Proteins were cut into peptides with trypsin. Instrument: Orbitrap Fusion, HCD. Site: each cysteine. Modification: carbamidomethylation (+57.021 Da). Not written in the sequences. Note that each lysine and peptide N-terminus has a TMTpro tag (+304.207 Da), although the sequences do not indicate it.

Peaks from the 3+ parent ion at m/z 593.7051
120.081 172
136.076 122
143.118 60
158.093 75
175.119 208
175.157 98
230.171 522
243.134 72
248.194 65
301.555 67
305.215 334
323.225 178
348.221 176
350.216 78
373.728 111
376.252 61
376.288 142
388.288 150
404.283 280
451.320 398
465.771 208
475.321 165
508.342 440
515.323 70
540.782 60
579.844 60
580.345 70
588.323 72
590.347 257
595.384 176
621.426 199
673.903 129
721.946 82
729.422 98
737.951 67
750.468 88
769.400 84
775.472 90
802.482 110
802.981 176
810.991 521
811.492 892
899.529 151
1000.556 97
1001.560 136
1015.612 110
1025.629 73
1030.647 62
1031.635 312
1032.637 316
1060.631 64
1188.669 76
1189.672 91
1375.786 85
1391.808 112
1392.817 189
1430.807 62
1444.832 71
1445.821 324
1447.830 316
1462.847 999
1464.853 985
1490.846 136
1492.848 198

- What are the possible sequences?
  VADRLGLELGK
Reliability: 0.99

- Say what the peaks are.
  m/z 305.22: intact tag
m/z 373.73: b4++
m/z 376.29: a1+
m/z 404.28: b1+
m/z 451.32: y1+
m/z 475.32: b2+
m/z 508.34: y2+
m/z 515.32: b7++
m/z 579.84: b8++
m/z 580.35: b8++ iso1
m/z 590.35: b3+
m/z 595.38: y8++
m/z 621.43: y3+
m/z 729.42: b4-NH3+
m/z 750.47: y4+
m/z 899.53: b6-NH3+

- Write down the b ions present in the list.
  b1, b2, b3, b4, b7 and b8.

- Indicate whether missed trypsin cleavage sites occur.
  Yes: after R4 (1 in all).

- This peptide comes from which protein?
  Ribose-phosphate pyrophosphokinase 2 (Prps2, P09330), residues 19 to 29.